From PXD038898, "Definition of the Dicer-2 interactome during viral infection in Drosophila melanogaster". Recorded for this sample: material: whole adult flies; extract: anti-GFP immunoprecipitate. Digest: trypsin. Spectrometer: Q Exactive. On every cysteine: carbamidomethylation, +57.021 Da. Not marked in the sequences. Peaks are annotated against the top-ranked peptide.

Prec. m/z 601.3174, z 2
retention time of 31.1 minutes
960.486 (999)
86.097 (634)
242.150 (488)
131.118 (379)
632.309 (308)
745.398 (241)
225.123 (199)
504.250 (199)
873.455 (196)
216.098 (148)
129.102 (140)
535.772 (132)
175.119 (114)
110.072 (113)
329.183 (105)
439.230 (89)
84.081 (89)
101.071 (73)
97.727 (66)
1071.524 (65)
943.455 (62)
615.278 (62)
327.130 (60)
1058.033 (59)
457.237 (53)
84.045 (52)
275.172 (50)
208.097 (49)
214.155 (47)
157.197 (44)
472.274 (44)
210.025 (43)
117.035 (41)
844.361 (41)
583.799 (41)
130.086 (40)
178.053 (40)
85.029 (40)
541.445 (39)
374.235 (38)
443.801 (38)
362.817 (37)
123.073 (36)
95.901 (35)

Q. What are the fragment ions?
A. 175.119 (y1 +R), 504.250 (y4 +SQN), 632.309 (y5 +Q), 745.398 (y6 +L), 873.455 (y7 +Q), 960.486 (y8 +S), 242.150 (b2 +LQ), 329.183 (b3 +S), 457.237 (b4 +Q), 615.278 (y5-NH3), 943.455 (y8-NH3), 1071.524 (y9-NH3), 535.772 (y9-H2O 2+), 225.123 (b2-NH3), 439.230 (b4-H2O), 214.155 (a2), 216.098 (int QS), 84.045 (imm. Q-NH3), 86.097 (imm. L/I), 101.071 (imm. Q)

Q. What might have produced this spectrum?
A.
  LQSQLQSQNR [0.99]

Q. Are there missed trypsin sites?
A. No, none.

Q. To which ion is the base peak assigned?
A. Peak m/z 960.486 -> y8: the last 8 residues (SQLQSQNR), charge 1+.